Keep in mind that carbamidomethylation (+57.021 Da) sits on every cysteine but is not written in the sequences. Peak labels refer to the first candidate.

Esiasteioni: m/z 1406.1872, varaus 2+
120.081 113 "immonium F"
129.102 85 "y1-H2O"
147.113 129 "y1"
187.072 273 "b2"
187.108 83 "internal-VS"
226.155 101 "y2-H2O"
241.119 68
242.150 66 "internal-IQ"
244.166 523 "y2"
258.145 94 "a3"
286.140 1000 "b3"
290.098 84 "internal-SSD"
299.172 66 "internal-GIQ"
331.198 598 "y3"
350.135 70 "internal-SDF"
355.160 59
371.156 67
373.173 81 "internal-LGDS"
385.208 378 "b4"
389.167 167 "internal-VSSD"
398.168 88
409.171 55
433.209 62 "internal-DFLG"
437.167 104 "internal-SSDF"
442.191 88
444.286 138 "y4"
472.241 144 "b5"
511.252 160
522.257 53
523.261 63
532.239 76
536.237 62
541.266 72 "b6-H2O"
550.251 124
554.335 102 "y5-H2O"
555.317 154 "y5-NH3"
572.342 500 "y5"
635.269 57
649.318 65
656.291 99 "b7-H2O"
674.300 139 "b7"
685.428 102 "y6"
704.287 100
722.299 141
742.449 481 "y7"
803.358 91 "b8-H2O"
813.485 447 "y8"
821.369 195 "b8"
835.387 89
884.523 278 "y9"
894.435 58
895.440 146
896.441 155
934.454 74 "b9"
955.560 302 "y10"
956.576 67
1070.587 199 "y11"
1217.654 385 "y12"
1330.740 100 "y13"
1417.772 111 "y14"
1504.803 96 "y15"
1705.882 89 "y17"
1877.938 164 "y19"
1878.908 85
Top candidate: DAVVSSDFLGDSNSSIFDAAAGIQLSPK (very strong, 99%)
Mods: none; Error: -0.4 ppm; Matched intensity: 82%; Bonds covered: 23 of 27; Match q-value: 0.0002; Species: Saccharomyces cerevisiae; Precursor neutral mass: 2810.360 Da; Cleavage: one end was not made by the enzyme; Residues whose order the peaks leave open: D1-A2, S6-D7, G10-D11, S12-N13

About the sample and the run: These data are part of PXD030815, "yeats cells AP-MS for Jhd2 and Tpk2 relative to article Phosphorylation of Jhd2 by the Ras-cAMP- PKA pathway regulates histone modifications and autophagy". Taxonomy: Saccharomyces cerevisiae. Recorded for this sample: material: affinity-purified protein complexes from cell lysate; medium: YPD rich medium; time: grown to OD600 1.0; extract: anti-FLAG or IgG bead affinity purification, on-bead trypsin digest. enzyme=trypsin. Instrument: Q Exactive HF, HCD.